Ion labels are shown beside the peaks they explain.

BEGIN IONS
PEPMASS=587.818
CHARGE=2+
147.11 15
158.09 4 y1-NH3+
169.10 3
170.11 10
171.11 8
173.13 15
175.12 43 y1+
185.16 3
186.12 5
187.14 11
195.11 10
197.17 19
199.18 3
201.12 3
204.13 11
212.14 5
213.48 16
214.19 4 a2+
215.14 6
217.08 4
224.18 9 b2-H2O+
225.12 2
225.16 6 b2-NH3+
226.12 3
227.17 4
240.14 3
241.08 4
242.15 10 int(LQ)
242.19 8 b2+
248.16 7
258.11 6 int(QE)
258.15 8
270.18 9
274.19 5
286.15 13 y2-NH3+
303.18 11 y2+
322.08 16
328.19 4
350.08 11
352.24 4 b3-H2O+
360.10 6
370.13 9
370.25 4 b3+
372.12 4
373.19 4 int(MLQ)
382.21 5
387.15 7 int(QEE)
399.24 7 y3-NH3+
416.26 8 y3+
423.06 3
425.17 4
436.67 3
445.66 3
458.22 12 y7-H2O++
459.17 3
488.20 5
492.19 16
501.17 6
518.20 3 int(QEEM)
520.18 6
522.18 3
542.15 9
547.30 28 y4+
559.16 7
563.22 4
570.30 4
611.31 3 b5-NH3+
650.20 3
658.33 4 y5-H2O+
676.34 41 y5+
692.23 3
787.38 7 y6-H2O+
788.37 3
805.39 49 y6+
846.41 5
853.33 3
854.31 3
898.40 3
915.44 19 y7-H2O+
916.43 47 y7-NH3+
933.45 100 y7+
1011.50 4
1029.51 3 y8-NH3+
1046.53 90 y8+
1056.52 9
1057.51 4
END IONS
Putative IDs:
* KLQEEMLQR, 0.99
Monoisotopic mass: 1173.6176 Da
Matched intensity: 61%
Bond coverage: 8 of 8
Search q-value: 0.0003
Source protein: Vimentin (VIM, P08670)
Species: Homo sapiens
Cleavage: one end was not made by the enzyme
Residues whose order the peaks leave open: none

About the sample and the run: Sampled organism(s): Homo sapiens. Experimental condition: material: cells; extract: streptavidin pull-down of biotinylated proteins. enzyme=trypsin. Mass spectrometer: Q Exactive HF. Charge deconvolution was applied to those fragments whose charge was readable.